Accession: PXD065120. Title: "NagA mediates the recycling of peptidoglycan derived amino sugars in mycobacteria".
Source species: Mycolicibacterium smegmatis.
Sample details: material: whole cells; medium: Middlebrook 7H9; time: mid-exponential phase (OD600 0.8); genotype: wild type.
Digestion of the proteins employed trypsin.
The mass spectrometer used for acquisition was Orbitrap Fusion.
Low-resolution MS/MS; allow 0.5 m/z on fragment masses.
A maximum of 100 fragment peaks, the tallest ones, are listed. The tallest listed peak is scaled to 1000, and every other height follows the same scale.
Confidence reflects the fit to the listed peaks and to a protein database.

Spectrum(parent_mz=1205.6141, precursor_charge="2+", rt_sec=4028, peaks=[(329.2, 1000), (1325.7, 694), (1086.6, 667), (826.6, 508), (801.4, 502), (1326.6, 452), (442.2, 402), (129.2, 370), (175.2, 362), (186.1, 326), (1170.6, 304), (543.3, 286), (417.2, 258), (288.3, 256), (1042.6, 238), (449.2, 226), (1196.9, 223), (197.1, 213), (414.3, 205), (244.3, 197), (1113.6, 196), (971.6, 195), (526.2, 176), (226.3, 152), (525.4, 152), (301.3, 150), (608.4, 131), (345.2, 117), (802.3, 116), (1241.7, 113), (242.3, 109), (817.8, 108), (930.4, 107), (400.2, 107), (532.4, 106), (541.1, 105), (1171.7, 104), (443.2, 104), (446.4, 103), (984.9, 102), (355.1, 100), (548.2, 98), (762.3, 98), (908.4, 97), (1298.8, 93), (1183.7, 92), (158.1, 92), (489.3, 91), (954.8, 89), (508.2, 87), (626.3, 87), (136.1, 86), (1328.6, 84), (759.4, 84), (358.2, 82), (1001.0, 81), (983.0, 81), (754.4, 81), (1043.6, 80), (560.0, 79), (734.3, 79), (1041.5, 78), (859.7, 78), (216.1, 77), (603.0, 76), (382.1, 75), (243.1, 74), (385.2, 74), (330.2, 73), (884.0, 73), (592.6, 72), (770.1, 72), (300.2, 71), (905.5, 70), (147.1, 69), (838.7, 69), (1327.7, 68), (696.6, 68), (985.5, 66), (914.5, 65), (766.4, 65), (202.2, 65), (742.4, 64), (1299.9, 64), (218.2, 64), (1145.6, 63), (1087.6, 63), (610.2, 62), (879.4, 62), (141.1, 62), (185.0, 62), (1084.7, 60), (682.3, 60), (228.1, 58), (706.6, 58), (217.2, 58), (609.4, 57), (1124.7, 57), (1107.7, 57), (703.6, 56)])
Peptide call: [Acetyl]-TANITTDKPQGAGAAGLPTADELR
Confidence: 0.99
Other possibilities: none close
Molecular formula: C101H168N30O38
Mass error: +0.0 ppm
Bond coverage: 17 of 23
Protein: aldehyde dehydrogenase (NAD(+)) (pcd, I7G4T8)
Position in protein: 2-25
Protein's organism: Mycolicibacterium smegmatis
Measured neutral mass: 2409.214 Da
Order not shown by the fragments: T1-N3, P9-Q10, P18-D21
Peak annotations: y1 = 175.2 | y2 = 288.3 | y3 = 417.2 | y7 = 801.4 | y8 = 914.5 | y9 = 971.6 | y10 = 1042.6 | y11 = 1113.6 | y12 = 1170.6 | y13 = 1241.7 | y14 = 1298.8 | y16^2+ = 762.3 | y17^2+ = 826.6 | y18^2+ = 884.0 | y21^2+ = 1041.5 | b3 = 329.2 | b4 = 442.2 | b5 = 543.3 | b7 = 759.4 | y1-NH3 = 158.1 | y3-NH3 = 400.2 | b2-H2O = 197.1 | b5-NH3 = 526.2 | b6-H2O = 626.3 | b7-NH3 = 742.4 | a3 = 301.3 | a4 = 414.3 | a10 = 1084.7 | parent-H2O^2+ = 1196.9 | b4 isotope = 443.2 | y7 isotope = 802.3 | y10 isotope = 1043.6 | y12 isotope = 1171.7 | y14 isotope = 1299.9